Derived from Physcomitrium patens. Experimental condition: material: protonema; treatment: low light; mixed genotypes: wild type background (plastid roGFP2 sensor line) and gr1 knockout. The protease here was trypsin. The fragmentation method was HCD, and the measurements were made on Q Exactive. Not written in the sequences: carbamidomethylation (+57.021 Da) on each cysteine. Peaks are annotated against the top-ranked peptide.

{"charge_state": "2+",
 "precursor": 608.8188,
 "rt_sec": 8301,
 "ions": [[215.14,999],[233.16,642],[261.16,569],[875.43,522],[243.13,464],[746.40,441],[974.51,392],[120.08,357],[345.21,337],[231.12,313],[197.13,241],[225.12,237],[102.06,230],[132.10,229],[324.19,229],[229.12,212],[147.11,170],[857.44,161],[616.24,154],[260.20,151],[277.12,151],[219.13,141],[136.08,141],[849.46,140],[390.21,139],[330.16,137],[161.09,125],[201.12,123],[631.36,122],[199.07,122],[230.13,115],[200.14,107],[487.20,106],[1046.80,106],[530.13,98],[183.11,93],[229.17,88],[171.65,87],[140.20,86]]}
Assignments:
147.11 → y_1
260.20 → y_2
631.36 → y_5
746.40 → y_6
875.43 → y_7
974.51 → y_8
243.13 → b_2
857.44 → y_7-H2O
225.12 → b_2-H2O
324.19 → b_3-H2O
102.06 → a_1
215.14 → a_2
201.12 → int. VE-CO
229.12 → int. VE
487.20 → int. EDIE
Suggested sequence: ELVEDIEELK 99%
Theoretical neutral mass: 1215.6234 Da; Intensity explained: 49%; Neutral mass: 1215.623 Da